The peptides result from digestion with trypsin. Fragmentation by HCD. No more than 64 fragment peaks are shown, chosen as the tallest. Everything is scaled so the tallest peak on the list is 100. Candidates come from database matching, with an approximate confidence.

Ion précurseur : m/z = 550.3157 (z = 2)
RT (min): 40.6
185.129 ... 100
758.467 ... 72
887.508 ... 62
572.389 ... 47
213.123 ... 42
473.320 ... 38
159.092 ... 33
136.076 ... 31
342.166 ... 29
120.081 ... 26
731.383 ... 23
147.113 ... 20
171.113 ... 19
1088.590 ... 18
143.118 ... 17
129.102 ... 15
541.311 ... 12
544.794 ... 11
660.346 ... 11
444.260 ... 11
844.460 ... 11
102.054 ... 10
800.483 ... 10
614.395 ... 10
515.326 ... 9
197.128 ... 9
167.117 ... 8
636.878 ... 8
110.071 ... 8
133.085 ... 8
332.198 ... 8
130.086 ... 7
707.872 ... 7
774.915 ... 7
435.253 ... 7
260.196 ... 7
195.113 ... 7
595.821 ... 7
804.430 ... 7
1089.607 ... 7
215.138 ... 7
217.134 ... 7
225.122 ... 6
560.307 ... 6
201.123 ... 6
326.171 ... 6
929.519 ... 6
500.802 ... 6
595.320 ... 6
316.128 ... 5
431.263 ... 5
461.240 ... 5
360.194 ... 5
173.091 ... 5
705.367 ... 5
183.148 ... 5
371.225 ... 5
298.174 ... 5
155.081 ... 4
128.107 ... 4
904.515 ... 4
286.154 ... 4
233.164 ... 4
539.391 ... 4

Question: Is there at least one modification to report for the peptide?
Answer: Yes (acetylation on the N-terminus).

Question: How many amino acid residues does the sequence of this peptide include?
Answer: It contains 9 residues.

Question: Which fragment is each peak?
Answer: 147.113 = y1 +K | 260.196 = y2 +I | 473.320 = y4 +GR | 572.389 = y5 +V | 758.467 = y6 +W | 887.508 = y7 +E | 444.260 = y7(2+) | 500.802 = y8(2+) +L | 213.123 = b2 +[+42.0106]-GL | 342.166 = b3 +E | 129.102 = y1-H2O | 130.086 = y1-NH3 | 371.225 = y6-NH3(2+) | 435.253 = y7-H2O(2+) | 195.113 = b2-H2O | 185.129 = a2 | 541.311 = precursor-H2O(2+) | 286.154 = internal WV | 316.128 = internal EW | 102.054 = Imm-E | 159.092 = Imm-W

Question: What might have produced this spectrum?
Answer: [+42.0106]-GLEWVGRIK
ID confidence: very strong
Close rivals: n/a